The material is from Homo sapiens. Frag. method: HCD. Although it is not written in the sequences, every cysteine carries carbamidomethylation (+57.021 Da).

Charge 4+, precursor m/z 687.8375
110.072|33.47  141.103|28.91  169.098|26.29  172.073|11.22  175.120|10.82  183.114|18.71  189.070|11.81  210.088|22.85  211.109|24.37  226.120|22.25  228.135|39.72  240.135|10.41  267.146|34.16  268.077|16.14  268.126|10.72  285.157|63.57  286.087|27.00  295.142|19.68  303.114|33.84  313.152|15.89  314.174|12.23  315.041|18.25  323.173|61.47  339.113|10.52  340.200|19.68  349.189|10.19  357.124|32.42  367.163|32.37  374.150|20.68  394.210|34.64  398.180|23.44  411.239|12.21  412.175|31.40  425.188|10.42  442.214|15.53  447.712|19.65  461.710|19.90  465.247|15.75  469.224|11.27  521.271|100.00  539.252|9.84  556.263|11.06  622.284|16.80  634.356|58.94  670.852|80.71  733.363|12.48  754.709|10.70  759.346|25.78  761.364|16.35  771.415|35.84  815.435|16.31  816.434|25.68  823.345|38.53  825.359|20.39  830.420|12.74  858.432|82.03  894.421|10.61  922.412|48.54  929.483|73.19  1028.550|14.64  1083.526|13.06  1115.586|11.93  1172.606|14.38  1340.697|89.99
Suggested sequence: LNGMAPPGDTAM[Oxidation]HVPAGSVASHLGTTSR [good]
Calculated mass: 2747.3119 Da; Bonds covered: 12 of 27; Order not shown by the fragments: L1-N2, M4-A5, P6-V14, P15-A16, A20-S21, G24-S27
Labelled peaks:
110.072|33.47(immonium H)  141.103|28.91(int AP-CO)  169.098|26.29(int AP)  172.073|11.22(int NG)  175.120|10.82(y1)  183.114|18.71(n/a)  189.070|11.81(int GM)  210.088|22.85(n/a)  211.109|24.37(b2-NH3)  226.120|22.25(int PAG)  228.135|39.72(b2)  240.135|10.41(n/a)  267.146|34.16(b3-H2O)  268.077|16.14(n/a)  268.126|10.72(n/a)  285.157|63.57(b3)  286.087|27.00(n/a)  295.142|19.68(n/a)  303.114|33.84(int NGM)  313.152|15.89(int PAGS)  314.174|12.23(n/a)  315.041|18.25(n/a)  323.173|61.47(int APPG)  339.113|10.52(n/a)  340.200|19.68(n/a)  349.189|10.19(n/a)  357.124|32.42(n/a)  367.163|32.37(int PPGD)  374.150|20.68(int NGMA)  394.210|34.64(n/a)  398.180|23.44(n/a)  411.239|12.21(n/a)  412.175|31.40(n/a)  425.188|10.42(n/a)  442.214|15.53(n/a)  447.712|19.65(n/a)  461.710|19.90(n/a)  465.247|15.75(y9 2+)  469.224|11.27(b5-H2O)  521.271|100.00(y5)  539.252|9.84(int PPGDTA)  556.263|11.06(n/a)  622.284|16.80(n/a)  634.356|58.94(y6)  670.852|80.71(y14 2+)  733.363|12.48(n/a)  754.709|10.70(y23 3+)  759.346|25.78(n/a)  761.364|16.35(n/a)  771.415|35.84(y7)  815.435|16.31(n/a)  816.434|25.68(n/a)  823.345|38.53(n/a)  825.359|20.39(n/a)  830.420|12.74(n/a)  858.432|82.03(n/a)  894.421|10.61(n/a)  922.412|48.54(n/a)  929.483|73.19(y9)  1028.550|14.64(y10)  1083.526|13.06(n/a)  1115.586|11.93(y11)  1172.606|14.38(y12)  1340.697|89.99(y14)